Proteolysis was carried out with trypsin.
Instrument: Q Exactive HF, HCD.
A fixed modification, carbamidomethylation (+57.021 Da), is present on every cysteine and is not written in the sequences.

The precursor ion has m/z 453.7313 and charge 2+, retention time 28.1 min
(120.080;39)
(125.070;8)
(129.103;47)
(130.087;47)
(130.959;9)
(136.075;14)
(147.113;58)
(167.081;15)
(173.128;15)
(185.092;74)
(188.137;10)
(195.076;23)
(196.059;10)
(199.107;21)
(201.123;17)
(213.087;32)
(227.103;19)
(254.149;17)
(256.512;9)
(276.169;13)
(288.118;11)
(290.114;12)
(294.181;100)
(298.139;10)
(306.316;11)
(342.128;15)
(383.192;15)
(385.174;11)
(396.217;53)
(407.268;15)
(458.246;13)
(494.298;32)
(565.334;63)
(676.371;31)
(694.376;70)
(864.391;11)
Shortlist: {"DPEASIFK": 0.99}
Mods: none; Precursor mass error: -1.5 ppm; Matched intensity: 84%; Cleavages seen: 7 of 7; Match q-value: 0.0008; Observed mass: 905.448 Da
Peak labels: y1+ = 147.113; y2+ = 294.181; y3+ = 407.268; y4+ = 494.298; y5+ = 565.334; y6+ = 694.376; y7++ = 396.217; b2+ = 213.087; b3+ = 342.128; y1-H2O+ = 129.103; y1-NH3+ = 130.087; y2-H2O+ = 276.169; y6-H2O+ = 676.371; b2-H2O+ = 195.076; a2+ = 185.092; internal SI-CO = 173.128; internal PE-CO = 199.107; internal SI = 201.123; internal PE = 227.103; internal EAS = 288.118; internal PEA = 298.139; internal PEAS = 385.174; imm F = 120.080